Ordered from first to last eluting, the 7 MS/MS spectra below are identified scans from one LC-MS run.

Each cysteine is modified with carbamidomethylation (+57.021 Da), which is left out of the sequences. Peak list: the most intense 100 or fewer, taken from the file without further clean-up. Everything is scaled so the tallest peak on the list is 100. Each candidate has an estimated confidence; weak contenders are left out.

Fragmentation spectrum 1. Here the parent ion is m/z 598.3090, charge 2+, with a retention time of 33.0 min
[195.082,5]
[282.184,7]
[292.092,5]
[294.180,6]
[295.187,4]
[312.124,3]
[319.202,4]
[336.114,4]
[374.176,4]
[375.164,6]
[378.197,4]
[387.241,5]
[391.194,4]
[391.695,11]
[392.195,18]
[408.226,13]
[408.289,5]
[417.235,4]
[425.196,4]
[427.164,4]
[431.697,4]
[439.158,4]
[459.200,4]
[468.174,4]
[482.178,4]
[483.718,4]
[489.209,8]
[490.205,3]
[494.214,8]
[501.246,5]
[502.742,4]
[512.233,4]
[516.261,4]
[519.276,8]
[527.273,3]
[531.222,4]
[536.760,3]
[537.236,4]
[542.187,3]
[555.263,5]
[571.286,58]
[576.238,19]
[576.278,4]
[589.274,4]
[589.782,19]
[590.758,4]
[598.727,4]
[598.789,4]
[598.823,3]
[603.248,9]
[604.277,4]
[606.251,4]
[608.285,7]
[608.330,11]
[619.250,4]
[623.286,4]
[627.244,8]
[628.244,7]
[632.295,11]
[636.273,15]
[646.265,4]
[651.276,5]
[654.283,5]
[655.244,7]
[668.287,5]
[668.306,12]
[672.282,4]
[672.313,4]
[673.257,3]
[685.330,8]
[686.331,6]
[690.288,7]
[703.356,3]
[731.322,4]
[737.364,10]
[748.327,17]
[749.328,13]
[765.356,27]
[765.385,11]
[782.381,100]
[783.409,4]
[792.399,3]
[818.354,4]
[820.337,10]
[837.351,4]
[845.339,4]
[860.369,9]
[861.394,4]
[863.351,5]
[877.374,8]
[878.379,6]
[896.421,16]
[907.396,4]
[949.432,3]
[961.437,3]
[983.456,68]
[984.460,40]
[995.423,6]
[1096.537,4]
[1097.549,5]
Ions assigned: 294.180 [y2] | 408.226 [y3] | 571.286 [y4] | 685.330 [y5] | 782.381 [y6] | 391.695 [y6^2+] | 896.421 [y7] | 983.456 [y8] | 1096.537 [y9] | 391.194 [y3-NH3] | 668.306 [y5-NH3] | 765.356 [y6-NH3] | 483.718 [y8-NH3^2+] | 282.184 [b3-H2O] | 375.164 [int PNY] | 489.209 [int NPNY] | 636.273 [int PNYNF] | 686.331 [y5 isotope] | 984.460 [y8 isotope] | 1097.549 [y9 isotope]
ID: VISNPNYNFK
Confidence: 0.99
Could also be: none in contention
Mods: none
Intensity explained: 48%
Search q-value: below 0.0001

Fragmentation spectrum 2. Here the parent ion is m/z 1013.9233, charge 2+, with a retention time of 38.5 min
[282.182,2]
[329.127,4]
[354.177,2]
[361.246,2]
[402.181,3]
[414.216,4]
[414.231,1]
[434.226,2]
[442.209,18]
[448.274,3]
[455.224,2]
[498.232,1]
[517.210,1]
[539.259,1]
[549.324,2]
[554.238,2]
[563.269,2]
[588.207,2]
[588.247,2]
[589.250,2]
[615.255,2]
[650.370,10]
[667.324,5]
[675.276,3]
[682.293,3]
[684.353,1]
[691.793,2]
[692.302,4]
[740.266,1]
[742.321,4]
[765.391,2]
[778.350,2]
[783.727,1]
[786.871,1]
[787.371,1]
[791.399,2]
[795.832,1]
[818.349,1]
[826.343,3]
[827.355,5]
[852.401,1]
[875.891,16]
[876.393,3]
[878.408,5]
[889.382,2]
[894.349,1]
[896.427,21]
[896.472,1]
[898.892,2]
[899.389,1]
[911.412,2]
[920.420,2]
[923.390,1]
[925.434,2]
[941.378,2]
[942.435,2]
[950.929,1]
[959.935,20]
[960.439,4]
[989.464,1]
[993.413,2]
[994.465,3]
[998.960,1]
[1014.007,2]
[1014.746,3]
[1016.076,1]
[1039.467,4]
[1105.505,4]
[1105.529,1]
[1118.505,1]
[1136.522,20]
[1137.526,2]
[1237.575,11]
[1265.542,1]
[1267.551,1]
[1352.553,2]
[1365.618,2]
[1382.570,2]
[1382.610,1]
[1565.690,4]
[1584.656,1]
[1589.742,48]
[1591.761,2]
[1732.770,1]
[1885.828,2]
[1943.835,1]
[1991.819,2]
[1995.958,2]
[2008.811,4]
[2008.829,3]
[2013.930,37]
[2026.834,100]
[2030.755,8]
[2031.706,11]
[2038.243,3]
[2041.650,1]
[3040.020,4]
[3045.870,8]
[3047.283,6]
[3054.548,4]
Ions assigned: 434.226 [y4] | 563.269 [y5] | 692.302 [y6] | 920.420 [y8] | 1105.505 [y10] | 1265.542 [y11] | 1352.553 [y12] | 402.181 [b4] | 517.210 [b5] | 588.247 [b6] | 675.276 [b7] | 889.382 [y17-H2O^2+] | 2026.834 [precursor] | 589.250 [b6 isotope]
ID: CAGLDASSCGQEVEEAESK
Confidence: 0.90
Could also be: none in contention
Mods: only the fixed ones
Intensity explained: 25%
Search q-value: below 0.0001

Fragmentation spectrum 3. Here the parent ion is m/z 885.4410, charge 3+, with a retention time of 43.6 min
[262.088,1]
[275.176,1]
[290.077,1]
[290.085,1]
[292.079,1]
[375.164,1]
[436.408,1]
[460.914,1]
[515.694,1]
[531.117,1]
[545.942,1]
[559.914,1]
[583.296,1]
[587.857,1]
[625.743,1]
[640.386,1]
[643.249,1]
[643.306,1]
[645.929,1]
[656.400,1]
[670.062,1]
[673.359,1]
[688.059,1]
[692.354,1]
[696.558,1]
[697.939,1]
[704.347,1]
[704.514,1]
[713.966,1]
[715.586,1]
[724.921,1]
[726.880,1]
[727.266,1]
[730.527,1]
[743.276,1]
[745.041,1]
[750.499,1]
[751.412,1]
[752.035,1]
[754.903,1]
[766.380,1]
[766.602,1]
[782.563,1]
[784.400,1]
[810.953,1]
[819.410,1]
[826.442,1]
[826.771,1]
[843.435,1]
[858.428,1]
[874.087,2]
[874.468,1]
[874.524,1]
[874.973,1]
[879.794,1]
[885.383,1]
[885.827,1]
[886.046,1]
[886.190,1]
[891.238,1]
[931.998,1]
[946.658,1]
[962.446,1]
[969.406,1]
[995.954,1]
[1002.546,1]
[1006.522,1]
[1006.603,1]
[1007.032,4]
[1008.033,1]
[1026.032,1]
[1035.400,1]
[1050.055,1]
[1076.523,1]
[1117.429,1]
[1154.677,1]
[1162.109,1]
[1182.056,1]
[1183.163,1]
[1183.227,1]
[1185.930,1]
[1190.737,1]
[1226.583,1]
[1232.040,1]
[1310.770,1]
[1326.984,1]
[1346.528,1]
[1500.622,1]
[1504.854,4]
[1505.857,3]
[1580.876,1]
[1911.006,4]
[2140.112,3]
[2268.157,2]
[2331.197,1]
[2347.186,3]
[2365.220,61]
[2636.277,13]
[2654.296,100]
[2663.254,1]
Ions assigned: 275.176 [y3] | 1154.677 [y11] | 1310.770 [y12] | 1504.854 [y14] | 874.468 [y16^2+] | 1911.006 [y17] | 1006.522 [y18^2+] | 2140.112 [y19] | 2268.157 [y20] | 2365.220 [y21] | 290.077 [b2] | 643.249 [b5] | 1500.622 [b12] | 962.446 [b16^2+] | 2347.186 [y21-H2O] | 727.266 [b6-NH3] | 1182.056 [b20-NH3^2+] | 262.088 [a2] | 2654.296 [precursor] | 874.973 [y16^2+ isotope] | 1505.857 [y14 isotope]
ID: CEPQQTYQDGHRPVQVIITEAGK
Confidence: 0.90
Could also be: none in contention
Mods: only the fixed ones
Intensity explained: 73%
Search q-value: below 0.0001

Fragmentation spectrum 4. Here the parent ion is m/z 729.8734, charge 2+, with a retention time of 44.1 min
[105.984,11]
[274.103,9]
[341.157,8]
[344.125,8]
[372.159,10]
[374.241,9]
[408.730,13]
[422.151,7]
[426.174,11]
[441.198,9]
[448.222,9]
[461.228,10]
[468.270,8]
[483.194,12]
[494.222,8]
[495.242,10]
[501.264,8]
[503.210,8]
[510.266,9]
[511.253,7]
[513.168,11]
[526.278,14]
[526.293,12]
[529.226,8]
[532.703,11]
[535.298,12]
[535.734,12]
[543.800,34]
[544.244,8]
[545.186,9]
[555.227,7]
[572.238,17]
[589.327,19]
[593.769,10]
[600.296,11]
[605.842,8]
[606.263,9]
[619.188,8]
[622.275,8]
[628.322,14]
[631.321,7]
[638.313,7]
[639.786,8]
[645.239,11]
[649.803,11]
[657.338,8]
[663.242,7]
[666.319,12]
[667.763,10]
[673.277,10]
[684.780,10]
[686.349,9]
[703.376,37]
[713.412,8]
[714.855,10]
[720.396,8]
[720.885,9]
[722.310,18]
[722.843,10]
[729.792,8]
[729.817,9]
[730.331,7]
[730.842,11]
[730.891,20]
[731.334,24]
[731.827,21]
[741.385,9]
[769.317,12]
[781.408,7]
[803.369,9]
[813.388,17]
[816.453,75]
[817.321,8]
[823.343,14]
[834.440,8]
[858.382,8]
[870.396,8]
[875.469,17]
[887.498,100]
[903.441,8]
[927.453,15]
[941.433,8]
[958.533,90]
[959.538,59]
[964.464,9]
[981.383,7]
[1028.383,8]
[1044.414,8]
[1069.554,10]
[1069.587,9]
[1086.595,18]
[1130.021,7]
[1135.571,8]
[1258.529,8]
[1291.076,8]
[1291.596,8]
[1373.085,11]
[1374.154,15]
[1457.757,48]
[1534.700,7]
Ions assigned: 374.241 [y3] | 589.327 [y5] | 703.376 [y6] | 816.453 [y7] | 408.730 [y7^2+] | 887.498 [y8] | 958.533 [y9] | 1086.595 [y10] | 543.800 [y10^2+] | 572.238 [b5] | 870.396 [b8] | 686.349 [y6-NH3] | 1069.554 [y10-NH3] | 628.322 [y11-NH3^2+] | 483.194 [b4-H2O] | 555.227 [b5-NH3] | 959.538 [y9 isotope]
ID: EGWQAALNSQQVK
Confidence: 0.99
Could also be: none in contention
Mods: none
Intensity explained: 38%
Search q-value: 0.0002

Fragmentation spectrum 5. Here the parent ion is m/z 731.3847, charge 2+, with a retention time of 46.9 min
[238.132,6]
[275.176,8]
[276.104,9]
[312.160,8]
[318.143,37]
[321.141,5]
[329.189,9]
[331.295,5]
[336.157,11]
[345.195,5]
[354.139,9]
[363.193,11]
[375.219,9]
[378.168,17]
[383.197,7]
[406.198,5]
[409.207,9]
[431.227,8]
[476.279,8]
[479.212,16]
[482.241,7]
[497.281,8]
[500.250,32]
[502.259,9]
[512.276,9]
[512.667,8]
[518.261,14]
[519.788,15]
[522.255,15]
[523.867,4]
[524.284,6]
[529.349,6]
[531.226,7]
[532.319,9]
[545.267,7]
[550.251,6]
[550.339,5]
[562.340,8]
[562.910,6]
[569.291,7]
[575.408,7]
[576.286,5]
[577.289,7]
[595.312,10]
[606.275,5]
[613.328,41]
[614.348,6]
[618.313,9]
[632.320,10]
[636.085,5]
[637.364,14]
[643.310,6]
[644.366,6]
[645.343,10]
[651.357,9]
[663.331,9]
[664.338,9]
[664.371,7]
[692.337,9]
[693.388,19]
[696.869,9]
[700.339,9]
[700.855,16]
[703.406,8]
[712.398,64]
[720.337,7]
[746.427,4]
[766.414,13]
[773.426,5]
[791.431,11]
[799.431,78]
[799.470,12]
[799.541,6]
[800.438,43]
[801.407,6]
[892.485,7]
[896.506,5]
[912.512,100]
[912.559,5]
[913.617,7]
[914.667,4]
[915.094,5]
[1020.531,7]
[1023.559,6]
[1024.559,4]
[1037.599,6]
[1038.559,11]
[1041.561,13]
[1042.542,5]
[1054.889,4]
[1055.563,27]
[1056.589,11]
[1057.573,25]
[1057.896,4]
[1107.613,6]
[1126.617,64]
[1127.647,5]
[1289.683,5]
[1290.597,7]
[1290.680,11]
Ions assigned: 363.193 [y3] | 500.250 [y4] | 613.328 [y5] | 712.398 [y6] | 799.431 [y7] | 912.512 [y8] | 1041.561 [y9] | 1289.683 [y11] | 645.343 [y11^2+] | 550.251 [b5] | 663.331 [b6] | 482.241 [y4-H2O] | 595.312 [y5-H2O] | 1023.559 [y9-H2O] | 512.276 [y9-H2O^2+] | 522.255 [a5] | 354.139 [int HSE] | 378.168 [int FTE] | 479.212 [int TFTE] | 800.438 [y7 isotope] | 1024.559 [y9-H2O isotope]
ID: ATFTELSVLHSEK
Confidence: 0.99
Could also be: none in contention
Mods: none
Intensity explained: 41%
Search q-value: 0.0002

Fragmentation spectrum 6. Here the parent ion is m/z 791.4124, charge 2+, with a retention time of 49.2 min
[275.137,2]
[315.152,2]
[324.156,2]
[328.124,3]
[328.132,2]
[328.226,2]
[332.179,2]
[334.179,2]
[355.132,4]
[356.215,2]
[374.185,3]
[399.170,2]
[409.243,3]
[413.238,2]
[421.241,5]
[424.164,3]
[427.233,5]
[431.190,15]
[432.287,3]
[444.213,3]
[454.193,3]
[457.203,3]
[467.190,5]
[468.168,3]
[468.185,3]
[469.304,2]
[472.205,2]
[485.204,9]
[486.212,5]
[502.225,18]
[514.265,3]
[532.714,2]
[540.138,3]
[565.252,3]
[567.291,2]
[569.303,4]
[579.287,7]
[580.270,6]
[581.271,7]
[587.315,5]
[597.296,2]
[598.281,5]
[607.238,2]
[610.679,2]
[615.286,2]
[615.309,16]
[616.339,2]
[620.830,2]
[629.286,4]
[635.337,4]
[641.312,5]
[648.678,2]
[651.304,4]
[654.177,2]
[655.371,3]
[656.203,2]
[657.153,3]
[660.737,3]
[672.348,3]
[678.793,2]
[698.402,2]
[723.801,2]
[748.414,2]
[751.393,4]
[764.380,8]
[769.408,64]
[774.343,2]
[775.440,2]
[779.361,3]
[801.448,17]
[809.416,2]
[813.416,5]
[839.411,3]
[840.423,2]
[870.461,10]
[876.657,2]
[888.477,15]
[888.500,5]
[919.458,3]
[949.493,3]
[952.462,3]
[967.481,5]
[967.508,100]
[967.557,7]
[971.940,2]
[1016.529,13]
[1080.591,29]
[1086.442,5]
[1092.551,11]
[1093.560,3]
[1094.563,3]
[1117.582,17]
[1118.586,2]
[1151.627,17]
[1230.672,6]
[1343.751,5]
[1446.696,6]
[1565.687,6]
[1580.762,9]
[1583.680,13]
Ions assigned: 672.348 [y6] | 769.408 [y7] | 870.461 [y8] | 967.508 [y9] | 1080.591 [y10] | 1151.627 [y11] | 431.190 [b4] | 502.225 [b5] | 615.309 [b6] | 813.416 [b8] | 751.393 [y7-H2O] | 949.493 [y9-H2O] | 485.204 [b5-NH3] | 597.296 [b6-H2O] | 598.281 [b6-NH3] | 275.137 [a3] | 587.315 [a6] | 324.156 [int PPE] | 409.243 [int LPTP] | 427.233 [int NQAL] | 635.337 [int PTPPEI] | 486.212 [b5-NH3 isotope]
ID: STNQALPTPPEIEGK
Confidence: 0.90
Could also be: none in contention
Mods: none
Intensity explained: 50%
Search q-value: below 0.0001

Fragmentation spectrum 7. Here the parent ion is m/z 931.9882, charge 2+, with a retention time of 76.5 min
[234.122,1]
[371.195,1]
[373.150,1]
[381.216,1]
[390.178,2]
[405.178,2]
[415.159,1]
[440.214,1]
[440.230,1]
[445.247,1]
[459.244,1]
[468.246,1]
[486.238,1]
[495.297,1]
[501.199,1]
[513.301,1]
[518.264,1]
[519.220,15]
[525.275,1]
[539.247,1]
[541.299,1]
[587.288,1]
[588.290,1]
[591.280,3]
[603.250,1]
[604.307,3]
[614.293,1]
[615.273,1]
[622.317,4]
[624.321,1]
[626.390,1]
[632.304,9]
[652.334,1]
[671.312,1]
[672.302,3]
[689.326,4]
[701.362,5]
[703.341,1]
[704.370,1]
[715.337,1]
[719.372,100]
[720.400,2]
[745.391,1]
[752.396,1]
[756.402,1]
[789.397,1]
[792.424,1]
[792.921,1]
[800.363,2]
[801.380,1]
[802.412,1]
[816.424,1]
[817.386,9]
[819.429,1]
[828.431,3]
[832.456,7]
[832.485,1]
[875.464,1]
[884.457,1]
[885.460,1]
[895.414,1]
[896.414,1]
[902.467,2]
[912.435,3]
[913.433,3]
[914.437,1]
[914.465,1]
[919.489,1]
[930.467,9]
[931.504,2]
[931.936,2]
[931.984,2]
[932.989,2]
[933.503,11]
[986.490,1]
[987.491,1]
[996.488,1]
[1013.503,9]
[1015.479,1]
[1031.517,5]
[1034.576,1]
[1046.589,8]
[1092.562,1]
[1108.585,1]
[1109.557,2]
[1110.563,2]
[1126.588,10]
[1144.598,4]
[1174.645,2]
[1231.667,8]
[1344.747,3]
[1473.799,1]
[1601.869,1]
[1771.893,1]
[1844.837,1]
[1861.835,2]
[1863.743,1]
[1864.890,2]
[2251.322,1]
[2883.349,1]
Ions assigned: 381.216 [y3] | 468.246 [y4] | 622.317 [y6] | 719.372 [y7] | 832.456 [y8] | 1046.589 [y10] | 1174.645 [y11] | 1231.667 [y12] | 1344.747 [y13] | 1473.799 [y14] | 390.178 [b3] | 519.220 [b4] | 632.304 [b5] | 689.326 [b6] | 817.386 [b7] | 1031.517 [b9] | 1144.598 [b10] | 604.307 [y6-H2O] | 701.362 [y7-H2O] | 792.424 [y15-H2O^2+] | 792.921 [y15-NH3^2+] | 373.150 [b3-NH3] | 614.293 [b5-H2O] | 615.273 [b5-NH3] | 671.312 [b6-H2O] | 672.302 [b6-NH3] | 800.363 [b7-NH3] | 1013.503 [b9-H2O] | 1126.588 [b10-H2O] | 234.122 [a2] | 931.984 [precursor^2+] | 371.195 [int QEL] | 405.178 [int FQE] | 486.238 [int PPGSF] | 518.264 [int FQEL]
ID: NFQELGQITIPPGSFSK
Confidence: 0.99
Could also be: none in contention
Mods: none
Intensity explained: 72%
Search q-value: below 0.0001

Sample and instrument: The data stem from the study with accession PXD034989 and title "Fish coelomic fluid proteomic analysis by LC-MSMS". Protease: trypsin. The spectra were recorded on timsTOF Pro.